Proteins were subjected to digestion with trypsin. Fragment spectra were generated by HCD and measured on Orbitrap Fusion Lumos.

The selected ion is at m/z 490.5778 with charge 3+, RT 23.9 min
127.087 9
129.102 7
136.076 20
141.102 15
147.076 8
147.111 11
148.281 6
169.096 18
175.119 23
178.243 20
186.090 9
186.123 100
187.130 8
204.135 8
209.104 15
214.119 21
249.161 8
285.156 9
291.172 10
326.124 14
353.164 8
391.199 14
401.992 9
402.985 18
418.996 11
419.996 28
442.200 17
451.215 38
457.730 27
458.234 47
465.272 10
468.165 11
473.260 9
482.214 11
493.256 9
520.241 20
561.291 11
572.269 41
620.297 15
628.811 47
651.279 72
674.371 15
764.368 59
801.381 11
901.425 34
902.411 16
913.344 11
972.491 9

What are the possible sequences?
1. NVLGNAHLMESER (99%)

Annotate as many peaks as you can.
y1	175.119
y3	391.199
y4	520.241
y5	651.279
y6	764.368
y7	901.425
y7^2+	451.215
y10^2+	572.269
y11^2+	628.811
b2	214.119
y11-NH3^2+	620.297
a2	186.123
internal NA	186.090
internal AH	209.104
internal LGN	285.156

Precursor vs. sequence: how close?
The computed m/z is 490.5770; the error is therefore +1.6 ppm.

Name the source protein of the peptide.
Uncharacterized protein (I4F81_011248, A0ACC3CF90, Pyropia yezoensis), residues 195 to 207.

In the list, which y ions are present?
y1, y3, y4, y5, y6, y7, y10 and y11.